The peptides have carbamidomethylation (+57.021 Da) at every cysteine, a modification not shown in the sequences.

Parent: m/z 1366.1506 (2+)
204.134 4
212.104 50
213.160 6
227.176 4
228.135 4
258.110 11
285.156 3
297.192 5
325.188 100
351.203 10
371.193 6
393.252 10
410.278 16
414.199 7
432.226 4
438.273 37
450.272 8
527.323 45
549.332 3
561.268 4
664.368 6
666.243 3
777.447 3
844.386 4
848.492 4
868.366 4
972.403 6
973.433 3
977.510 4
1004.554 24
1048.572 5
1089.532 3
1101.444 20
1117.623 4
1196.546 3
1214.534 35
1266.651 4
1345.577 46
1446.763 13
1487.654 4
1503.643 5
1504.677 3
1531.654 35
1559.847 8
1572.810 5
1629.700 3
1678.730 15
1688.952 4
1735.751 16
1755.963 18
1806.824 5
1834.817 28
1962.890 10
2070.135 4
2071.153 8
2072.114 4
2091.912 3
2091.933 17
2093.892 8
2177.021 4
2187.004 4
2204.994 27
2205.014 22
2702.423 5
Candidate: FTVDGAEDHELMWFGVQEIPNLIA
Est. probability: 90%
Modifications: none
Elemental formula: C125H183N29O38S
Calculated mass: 2730.3000 Da
Precursor mass error: -4.9 ppm
Explained intensity: 59%
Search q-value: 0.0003
Protein: Uncharacterized protein (SRIMR7_25230, A0ABY3Z5N5)
Residues: 145-168
Taxon: Streptomyces rimosus
Precursor neutral mass: 2730.287 Da
Stretches of unproven order: F1-H9, P20-A24
Assignments:
204.134 4 ?
212.104 50 ?
213.160 6 ?
227.176 4 ?
228.135 4 ?
258.110 11 int. GAE
285.156 3 int. GVQ
297.192 5 ?
325.188 100 int. IPN
351.203 10 ?
371.193 6 int. QEI
393.252 10 ?
410.278 16 ?
414.199 7 int. GVQE
432.226 4 int. FGVQ
438.273 37 int. IPNL
450.272 8 ?
527.323 45 y5+
549.332 3 ?
561.268 4 ?
664.368 6 ?
666.243 3 ?
777.447 3 ?
844.386 4 ?
848.492 4 ?
868.366 4 b15++
972.403 6 b9+
973.433 3 b17-NH3++
977.510 4 ?
1004.554 24 ?
1048.572 5 ?
1089.532 3 ?
1101.444 20 b10+
1117.623 4 ?
1196.546 3 ?
1214.534 35 b11+
1266.651 4 ?
1345.577 46 b12+
1446.763 13 ?
1487.654 4 ?
1503.643 5 ?
1504.677 3 ?
1531.654 35 b13+
1559.847 8 ?
1572.810 5 ?
1629.700 3 ?
1678.730 15 b14+
1688.952 4 ?
1735.751 16 b15+
1755.963 18 ?
1806.824 5 a16+
1834.817 28 b16+
1962.890 10 b17+
2070.135 4 ?
2071.153 8 ?
2072.114 4 ?
2091.912 3 b18+
2091.933 17 ?
2093.892 8 ?
2177.021 4 ?
2187.004 4 b19-H2O+
2204.994 27 b19+
2205.014 22 ?
2702.423 5 ?

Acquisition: The material is from Streptomyces rimosus subsp. rimosus. Experimental condition: material: cells. The protease used was trypsin. The instrument was Q Exactive HF. Multiply charged fragments may be listed at their singly charged m/z, since the data were charge-deconvoluted.